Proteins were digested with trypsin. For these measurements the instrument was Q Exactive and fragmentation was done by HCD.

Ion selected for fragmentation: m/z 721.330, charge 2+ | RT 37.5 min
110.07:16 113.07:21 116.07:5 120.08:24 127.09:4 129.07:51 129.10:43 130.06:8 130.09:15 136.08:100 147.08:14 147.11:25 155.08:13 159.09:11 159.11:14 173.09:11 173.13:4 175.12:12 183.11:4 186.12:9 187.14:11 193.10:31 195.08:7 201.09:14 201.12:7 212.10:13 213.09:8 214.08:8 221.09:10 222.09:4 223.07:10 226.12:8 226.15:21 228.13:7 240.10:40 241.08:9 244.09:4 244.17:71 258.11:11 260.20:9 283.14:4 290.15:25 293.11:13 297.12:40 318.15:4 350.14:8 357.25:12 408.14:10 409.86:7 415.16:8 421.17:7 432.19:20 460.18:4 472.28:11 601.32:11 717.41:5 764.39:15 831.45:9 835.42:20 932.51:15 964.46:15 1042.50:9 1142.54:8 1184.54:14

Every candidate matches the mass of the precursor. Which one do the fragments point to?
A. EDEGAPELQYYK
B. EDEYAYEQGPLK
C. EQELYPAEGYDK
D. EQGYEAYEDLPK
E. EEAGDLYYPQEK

(D)

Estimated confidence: confident
Identified fragments: y1 147.11, y2 244.17, y3 357.25, y4 472.28, y5 601.32, y6 764.39, y7 835.42, y8 964.46, y10 1184.54, b2 258.11, y1-18 129.10, y1-17 130.09, y2-18 226.15, b2-18 240.10, b2-17 241.08, b3-18 297.12, b4-18 460.18, internal-EA-28 173.09, internal-GY-28 193.10, internal-EA 201.09, internal-GY 221.09, internal-YE 293.11, internal-GYE 350.14, internal-YED 408.14, internal-GYEA 421.17, Y immonium 136.08